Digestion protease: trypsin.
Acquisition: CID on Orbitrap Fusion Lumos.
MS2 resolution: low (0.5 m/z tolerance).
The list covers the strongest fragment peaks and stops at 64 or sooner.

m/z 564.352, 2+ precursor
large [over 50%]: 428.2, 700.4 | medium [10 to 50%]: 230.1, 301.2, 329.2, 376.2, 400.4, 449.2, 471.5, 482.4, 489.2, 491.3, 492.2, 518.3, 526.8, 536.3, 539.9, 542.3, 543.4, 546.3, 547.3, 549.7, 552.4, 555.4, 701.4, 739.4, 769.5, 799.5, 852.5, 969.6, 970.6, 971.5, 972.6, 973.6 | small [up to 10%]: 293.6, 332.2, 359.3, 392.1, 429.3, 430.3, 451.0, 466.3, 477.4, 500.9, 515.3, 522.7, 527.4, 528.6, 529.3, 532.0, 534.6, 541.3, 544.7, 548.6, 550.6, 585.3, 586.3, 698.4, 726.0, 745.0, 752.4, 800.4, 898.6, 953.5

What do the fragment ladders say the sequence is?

Precursor neutral mass is 1126.689 Da (m/z 564.352, charge state 2+).

y series, C-terminal end first, starting from the mass of water plus a proton (19.018):
y? 585.3: +566.3 = a gap (residues unknown)
y? 698.4: +113.1 = L/I
y? 769.5: +71.1 = A
Subtracting the last y ion from MH+: 358.2 = E with the terminal +229.16

With a proton (1.007) as the starting point, the b ladder from the N-terminus reads:
b1 359.3: +358.3 = E with the terminal +229.16
b2 430.3: +71.0 = A
b3 543.4: +113.1 = L/I
b5 739.4: +196.0 = perhaps P + V (order unknown)
b6 852.5: +113.1 = L/I
b7 953.5: +101.0 = T
The last b ion falls 156.2 short of MH+ minus water, which corresponds to R

These steps get as far as (+229.16)-EAL(196.0 Da)LTR, leaving the gaps open. Any L could be I.

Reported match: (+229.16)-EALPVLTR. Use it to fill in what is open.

196.0: PV, 196.121 by calculation
Calculated mass 1126.691 Da; observed 1126.689 Da.

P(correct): 0.98
Identified fragments:
* 585.3 = y5
* 698.4 = y6
* 769.5 = y7
* 359.3 = b1
* 430.3 = b2
* 543.4 = b3
* 739.4 = b5
* 852.5 = b6
* 953.5 = b7
* 752.4 = y7-17
* 515.3 = a3
* 555.4 = precursor-18^2